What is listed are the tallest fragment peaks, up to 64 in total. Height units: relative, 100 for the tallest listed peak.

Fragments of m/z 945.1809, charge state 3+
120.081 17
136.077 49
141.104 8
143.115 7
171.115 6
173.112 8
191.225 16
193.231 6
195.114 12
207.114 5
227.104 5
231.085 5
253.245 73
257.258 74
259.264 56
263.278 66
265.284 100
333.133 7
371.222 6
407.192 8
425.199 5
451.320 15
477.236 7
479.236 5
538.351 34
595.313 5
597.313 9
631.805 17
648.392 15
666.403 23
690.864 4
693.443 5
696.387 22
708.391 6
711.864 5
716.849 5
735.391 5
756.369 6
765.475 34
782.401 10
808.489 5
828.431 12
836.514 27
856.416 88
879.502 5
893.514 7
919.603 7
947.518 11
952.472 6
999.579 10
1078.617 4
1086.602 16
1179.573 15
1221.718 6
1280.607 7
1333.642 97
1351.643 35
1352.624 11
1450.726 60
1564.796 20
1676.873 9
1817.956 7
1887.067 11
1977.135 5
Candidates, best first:
* (tmtpro)-DIYC(cam)PPETAVLLASYAVQSK(tmtpro) (99%)
Mods: a TMTpro tag on the N-terminus, carbamidomethylation on C4 and a TMTpro tag on K20
Chemical formula: C116[13C]14H207N25[15N]4O38S
Calculated mass: 2832.5229 Da
Mass error: -0.7 ppm
Cleavages seen: 14 of 19
Protein match: Moesin (Msn, A0A8C2N5H4)
Precursor neutral mass: 2832.521 Da
Cleavage: one end was not made by the enzyme
Peak assignments: 1333.642: b9-H2O, 856.416: b4, 1450.726: b10, 136.077: imm(Y), 1351.643: b9, 765.475: y4, 538.351: y2, 836.514: y5, 666.403: y3, 696.387: b3, 1086.602: y7, 648.392: y3-H2O, 451.320: y1, 1179.573: b7, 195.114: internal-PP, 999.579: y6, 1676.873: b12, 1280.607: b8, 425.199: internal-PPET, 227.104: internal-PE

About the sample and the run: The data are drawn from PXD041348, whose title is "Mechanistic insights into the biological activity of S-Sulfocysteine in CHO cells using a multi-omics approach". Organism: Cricetulus griseus. The sample: run type: fraction series; strain: CHO-K1 GS; material: cells; extract: tryptic peptides, high pH reversed-phase fraction; fraction: fraction 3. Proteolysis was carried out with trypsin. MS used: timsTOF Pro.